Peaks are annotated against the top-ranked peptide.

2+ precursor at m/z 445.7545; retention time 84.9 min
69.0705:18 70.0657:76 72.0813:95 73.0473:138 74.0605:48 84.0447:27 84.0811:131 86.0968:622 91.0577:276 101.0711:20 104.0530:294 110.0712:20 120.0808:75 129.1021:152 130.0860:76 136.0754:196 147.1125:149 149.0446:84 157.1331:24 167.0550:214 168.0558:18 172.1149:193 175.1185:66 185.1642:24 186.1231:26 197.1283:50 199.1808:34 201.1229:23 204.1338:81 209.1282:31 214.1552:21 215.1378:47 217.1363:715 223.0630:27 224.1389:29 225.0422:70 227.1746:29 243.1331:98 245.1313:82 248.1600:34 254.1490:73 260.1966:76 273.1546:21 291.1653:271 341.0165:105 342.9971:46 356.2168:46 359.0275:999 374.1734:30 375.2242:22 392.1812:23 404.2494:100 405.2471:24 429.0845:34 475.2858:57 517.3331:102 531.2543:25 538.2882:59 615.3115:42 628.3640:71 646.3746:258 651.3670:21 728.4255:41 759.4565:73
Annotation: 147.1125 y1, 204.1338 y2, 291.1653 y3, 404.2494 y4, 517.3331 y5, 646.3746 y6, 759.4565 y7, 245.1313 b2, 374.1734 b3, 129.1021 y1-H2O, 130.0860 y1-NH3, 186.1231 y2-H2O, 273.1546 y3-H2O, 628.3640 y6-H2O, 217.1363 a2, 199.1808 int. LI-CO, 201.1229 int. IS, 215.1378 int. IE-CO, 227.1746 int. LI, 243.1331 int. IE, 356.2168 int. IEL, 84.0447 immonium E-H2O, 84.0811 immonium K-NH3, 86.0968 immonium L/I, 104.0530 immonium M
Top hit: MIELISGK - high, 99%
Mods: none; Error: +0.2 ppm; Matched intensity: 50%; Cleavages seen: 7 of 7; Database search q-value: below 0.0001; Protein: DNA-directed RNA polymerase III subunit RPC2 (RET1, P22276); Protein positions: 958-965; Precursor neutral mass: 889.494 Da

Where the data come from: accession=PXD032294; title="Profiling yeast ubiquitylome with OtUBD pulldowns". Derived from Saccharomyces cerevisiae. Proteins were subjected to digestion with trypsin. The peptides were measured on Q Exactive.